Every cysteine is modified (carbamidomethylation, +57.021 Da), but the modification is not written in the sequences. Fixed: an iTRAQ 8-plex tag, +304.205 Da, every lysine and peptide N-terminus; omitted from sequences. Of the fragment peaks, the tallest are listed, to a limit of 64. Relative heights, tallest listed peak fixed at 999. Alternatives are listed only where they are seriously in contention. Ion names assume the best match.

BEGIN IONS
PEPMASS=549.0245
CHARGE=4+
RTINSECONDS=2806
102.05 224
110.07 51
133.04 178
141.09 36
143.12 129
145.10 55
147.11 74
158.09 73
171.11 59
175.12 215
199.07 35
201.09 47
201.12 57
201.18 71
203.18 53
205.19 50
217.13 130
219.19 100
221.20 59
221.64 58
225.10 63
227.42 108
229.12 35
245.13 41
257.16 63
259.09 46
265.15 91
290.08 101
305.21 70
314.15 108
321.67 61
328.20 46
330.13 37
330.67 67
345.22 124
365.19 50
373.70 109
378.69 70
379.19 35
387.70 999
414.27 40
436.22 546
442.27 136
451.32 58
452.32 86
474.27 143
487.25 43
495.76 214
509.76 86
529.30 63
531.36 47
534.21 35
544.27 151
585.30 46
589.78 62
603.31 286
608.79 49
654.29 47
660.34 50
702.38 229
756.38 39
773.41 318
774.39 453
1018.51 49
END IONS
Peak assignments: b4²⁺ = 387.70; b5²⁺ = 436.22; b4 = 774.39; y7 = 773.41; y5 = 603.31; y6 = 702.38; imm(E) = 102.05; y1 = 175.12; imm(C(cam)) = 133.04; y4 = 474.27; b1 = 442.27; int PF-CO = 217.13; int AV-CO = 143.12; y3 = 345.22; int CE = 290.08; b2²⁺ = 265.15; b6²⁺ = 509.76; y1-NH3 = 158.09; b4-H2O²⁺ = 378.69; b3²⁺ = 330.67; y2-NH3 = 257.16; b2 = 529.30; b7²⁺ = 589.78; b3-H2O²⁺ = 321.67; int AV = 171.11; b1²⁺ = 221.64; int VE-CO = 201.12; imm(H) = 110.07; b3 = 660.34; b6 = 1018.51; int EA = 201.09; b8²⁺ = 654.29; y3-NH3 = 328.20; int EE = 259.09; y5-H2O = 585.30; int PF = 245.13; a1 = 414.27; b4-H2O = 756.38; int EEA = 330.13; int VE = 229.12; b4-NH3²⁺ = 379.19
Assignment: HSMNPFCEIAVEEAVR
Conf.: secure, 99%
Molecular formula: C87[13C]7H149N26[15N]O29S2
Error: +1.3 ppm
Bond coverage: 14 of 15
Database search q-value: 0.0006
Protein: Electron transfer flavoprotein subunit beta (ETFB, A0A452EW92)
Protein's organism: Capra hircus
Neutral mass: 2192.069 Da

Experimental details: Sample origin: Capra hircus. The sample: strain: Anhui white goat; material: ovary; itraq mix: prepubertal and pubertal ovaries. Protein cleavage by trypsin. The experiment used Q Exactive HF as its mass spectrometer.